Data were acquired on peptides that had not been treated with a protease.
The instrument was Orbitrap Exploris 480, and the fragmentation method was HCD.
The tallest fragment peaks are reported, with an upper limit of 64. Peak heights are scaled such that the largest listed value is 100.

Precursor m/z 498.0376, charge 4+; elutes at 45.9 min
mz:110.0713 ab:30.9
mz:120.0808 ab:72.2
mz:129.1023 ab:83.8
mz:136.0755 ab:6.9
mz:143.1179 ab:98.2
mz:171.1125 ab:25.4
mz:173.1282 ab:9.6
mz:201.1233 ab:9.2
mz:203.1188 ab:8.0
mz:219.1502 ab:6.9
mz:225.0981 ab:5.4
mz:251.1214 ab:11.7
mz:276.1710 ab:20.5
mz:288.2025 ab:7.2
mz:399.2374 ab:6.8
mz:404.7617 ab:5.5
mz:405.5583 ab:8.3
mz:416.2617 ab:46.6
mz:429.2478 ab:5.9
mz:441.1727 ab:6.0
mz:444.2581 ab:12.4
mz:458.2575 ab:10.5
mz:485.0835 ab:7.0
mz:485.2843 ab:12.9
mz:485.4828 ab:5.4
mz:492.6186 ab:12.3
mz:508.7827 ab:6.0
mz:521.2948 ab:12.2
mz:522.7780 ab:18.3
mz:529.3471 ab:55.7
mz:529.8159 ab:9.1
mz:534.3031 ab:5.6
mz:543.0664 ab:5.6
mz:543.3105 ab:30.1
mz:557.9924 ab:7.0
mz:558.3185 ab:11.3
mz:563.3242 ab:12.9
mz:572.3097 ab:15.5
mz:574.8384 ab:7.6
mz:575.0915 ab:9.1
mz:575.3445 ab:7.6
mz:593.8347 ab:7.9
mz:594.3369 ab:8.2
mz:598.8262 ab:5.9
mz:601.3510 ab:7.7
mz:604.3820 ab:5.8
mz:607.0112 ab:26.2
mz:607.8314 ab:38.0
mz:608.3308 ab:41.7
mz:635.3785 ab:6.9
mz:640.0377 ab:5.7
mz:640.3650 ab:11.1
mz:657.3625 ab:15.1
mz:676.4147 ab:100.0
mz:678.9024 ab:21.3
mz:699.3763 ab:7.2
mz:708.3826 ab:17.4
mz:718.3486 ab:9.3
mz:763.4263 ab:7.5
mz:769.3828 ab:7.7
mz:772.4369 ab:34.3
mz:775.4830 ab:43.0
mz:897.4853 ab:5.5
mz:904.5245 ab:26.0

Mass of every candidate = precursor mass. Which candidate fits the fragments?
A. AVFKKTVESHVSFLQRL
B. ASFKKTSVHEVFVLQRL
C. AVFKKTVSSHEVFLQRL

Option C, AVFKKTVSSHEVFLQRL.

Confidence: 99%
What each peak is:
ion	m/z
imm. H	110.0713
imm. F	120.0808
a2	143.1179
b2	171.1125
internal-TV-CO	173.1282
internal-TV	201.1233
internal-SH	225.0981
internal-FK	276.1710
y2	288.2025
y3-NH3	399.2374
b11+++	405.5583
y3	416.2617
b4-NH3	429.2478
internal-SSHE	441.1727
y7-NH3++	444.2581
y8++	521.2948
y4	529.3471
b10-H2O++	534.3031
b10++	543.3105
y14+++	557.9924
b11-H2O++	598.8262
y15+++	607.0112
b11++	607.8314
y10++	608.3308
y16+++	640.0377
b12++	657.3625
y5	676.4147
y12-H2O++	699.3763
y12++	708.3826
y13-H2O++	763.4263
y13++	772.4369
y6	775.4830
y7	904.5245